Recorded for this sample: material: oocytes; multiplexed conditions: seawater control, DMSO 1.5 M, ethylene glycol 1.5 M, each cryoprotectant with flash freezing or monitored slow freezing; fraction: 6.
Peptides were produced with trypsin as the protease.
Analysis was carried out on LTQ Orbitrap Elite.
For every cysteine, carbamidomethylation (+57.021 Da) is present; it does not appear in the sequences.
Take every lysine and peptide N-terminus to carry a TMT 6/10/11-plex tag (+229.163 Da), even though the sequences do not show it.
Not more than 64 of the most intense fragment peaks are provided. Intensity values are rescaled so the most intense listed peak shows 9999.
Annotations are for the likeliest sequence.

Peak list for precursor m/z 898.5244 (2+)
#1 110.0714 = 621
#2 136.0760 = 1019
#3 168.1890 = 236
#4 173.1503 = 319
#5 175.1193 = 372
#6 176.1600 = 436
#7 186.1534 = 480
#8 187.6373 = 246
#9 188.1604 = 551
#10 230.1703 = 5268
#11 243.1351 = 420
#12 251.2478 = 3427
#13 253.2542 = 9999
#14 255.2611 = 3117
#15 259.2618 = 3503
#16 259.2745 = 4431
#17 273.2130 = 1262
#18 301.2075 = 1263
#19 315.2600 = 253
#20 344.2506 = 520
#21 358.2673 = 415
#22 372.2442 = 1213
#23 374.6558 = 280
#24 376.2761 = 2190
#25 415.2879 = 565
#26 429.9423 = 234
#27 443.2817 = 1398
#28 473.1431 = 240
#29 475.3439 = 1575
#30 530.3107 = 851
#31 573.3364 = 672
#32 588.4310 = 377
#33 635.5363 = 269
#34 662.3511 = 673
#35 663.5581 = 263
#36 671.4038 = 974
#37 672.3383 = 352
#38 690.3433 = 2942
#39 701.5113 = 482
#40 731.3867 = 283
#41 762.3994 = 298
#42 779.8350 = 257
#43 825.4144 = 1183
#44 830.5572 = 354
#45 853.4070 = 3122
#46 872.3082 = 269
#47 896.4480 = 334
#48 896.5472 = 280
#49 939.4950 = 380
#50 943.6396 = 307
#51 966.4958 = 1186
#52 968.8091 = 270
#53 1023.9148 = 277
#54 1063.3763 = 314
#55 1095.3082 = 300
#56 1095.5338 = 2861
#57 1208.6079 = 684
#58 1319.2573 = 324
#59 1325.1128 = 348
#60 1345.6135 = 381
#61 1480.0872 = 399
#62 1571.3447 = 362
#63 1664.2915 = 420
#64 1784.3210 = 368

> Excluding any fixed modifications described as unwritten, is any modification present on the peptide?
No.

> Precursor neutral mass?
First m/z − 1.00728, then × 2: 1795.034 Da.

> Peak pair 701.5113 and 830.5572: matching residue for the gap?
The step is 129.0459; glutamate (E) has residue mass 129.0426 and matches it.

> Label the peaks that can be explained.
y1+ +K 376.2761, y2+ +V 475.3439, y3+ +I 588.4310, y4+ +L 701.5113, y5+ +E 830.5572, y6+ +I 943.6396, b1+ +A 301.2075, b2+ +A 372.2442, b3+ +A 443.2817, b4+ +S 530.3107, b5+ +C 690.3433, b6+ +Y 853.4070, b7+ +I 966.4958, b8+ +E 1095.5338, b9+ +L 1208.6079, y1-H2O+ 358.2673, b5-H2O+ 672.3383, a1+ 273.2130, a2+ 344.2506, a3+ 415.2879, a5+ 662.3511, a6+ 825.4144, Imm-Y 136.0760, whole tag 230.1703

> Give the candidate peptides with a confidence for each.
AAASCYIELIVK
Est. probability: 99%

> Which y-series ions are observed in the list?
y1, y2, y3, y4, y5 and y6.

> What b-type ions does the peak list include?
b1, b2, b3, b4, b5, b6, b7, b8 and b9.

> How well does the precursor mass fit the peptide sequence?
The mass error is +1.3 ppm, as the calculated m/z is 898.5232.

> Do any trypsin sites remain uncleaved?
No missed cleavages.